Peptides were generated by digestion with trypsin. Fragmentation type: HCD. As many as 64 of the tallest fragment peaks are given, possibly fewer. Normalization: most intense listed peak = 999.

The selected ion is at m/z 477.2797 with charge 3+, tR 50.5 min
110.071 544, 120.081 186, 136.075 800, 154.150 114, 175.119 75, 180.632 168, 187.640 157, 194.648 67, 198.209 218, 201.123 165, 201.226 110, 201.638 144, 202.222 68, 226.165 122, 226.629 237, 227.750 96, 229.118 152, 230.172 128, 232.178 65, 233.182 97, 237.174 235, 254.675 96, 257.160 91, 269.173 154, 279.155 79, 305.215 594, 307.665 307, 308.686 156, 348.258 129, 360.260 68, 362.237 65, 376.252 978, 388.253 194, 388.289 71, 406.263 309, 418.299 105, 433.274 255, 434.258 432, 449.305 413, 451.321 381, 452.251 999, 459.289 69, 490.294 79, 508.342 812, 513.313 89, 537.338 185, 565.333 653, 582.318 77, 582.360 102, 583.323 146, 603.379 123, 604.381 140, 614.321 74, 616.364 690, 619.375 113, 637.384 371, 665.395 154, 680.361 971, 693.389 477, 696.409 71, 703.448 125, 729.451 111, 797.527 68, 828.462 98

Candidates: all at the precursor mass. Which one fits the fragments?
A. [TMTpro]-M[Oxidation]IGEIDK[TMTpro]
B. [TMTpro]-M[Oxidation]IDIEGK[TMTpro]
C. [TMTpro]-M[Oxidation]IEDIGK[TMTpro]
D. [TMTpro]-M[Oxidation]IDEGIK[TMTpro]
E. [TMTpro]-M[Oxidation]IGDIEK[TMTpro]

B
Matched b and y ions: 4 for A, 8 for B, 6 for C, 5 for D and 4 for E.

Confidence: 99%
Peak assignments: 451.321 is y1, 226.165 is y1++, 508.342 is y2, 254.675 is y2++, 637.384 is y3, 452.251 is b1, 565.333 is b2, 680.361 is b3, 619.375 is y3-H2O, 616.364 is b3-CH4SO, 729.451 is b4-CH4SO, 537.338 is a2, 305.215 is cleaved tag